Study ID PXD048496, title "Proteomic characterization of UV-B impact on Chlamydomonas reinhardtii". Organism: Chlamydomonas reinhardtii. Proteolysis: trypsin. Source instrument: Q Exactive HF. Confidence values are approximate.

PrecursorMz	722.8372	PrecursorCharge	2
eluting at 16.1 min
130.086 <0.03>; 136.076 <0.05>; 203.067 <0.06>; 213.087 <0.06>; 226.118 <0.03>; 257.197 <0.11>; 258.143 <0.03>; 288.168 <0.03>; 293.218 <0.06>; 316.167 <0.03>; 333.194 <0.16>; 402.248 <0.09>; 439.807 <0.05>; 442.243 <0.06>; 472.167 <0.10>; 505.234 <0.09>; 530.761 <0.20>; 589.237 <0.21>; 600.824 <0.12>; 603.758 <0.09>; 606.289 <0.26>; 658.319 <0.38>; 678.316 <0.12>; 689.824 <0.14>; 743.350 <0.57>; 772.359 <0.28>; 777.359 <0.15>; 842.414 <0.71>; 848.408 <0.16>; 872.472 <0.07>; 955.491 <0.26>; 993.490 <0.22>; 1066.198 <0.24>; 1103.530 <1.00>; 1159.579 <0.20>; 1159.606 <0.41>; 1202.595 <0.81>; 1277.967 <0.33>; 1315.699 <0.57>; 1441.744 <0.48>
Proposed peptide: SDEGTIVHTGDWK (confidence 0.99)
Formula: C62H93N17O23; Precursor mass error: -2.2 ppm; Share of listed intensity explained: 25%; Backbone bonds with an ion: 7 of 12; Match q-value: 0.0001; Source protein: Chloroplast RNase J variant 1 (RNJ1, B2YFW5); Precursor neutral mass: 1443.660 Da; Order taken from the database: S1-D2, E3-T5, G10-D11, W12-K13
What each peak is:
130.09,y1-NH3
203.07,b2
316.17,y2-NH3
333.19,y2
472.17,b5-H2O
505.23,y4
606.29,y5
743.35,y6
842.41,y7
955.49,y8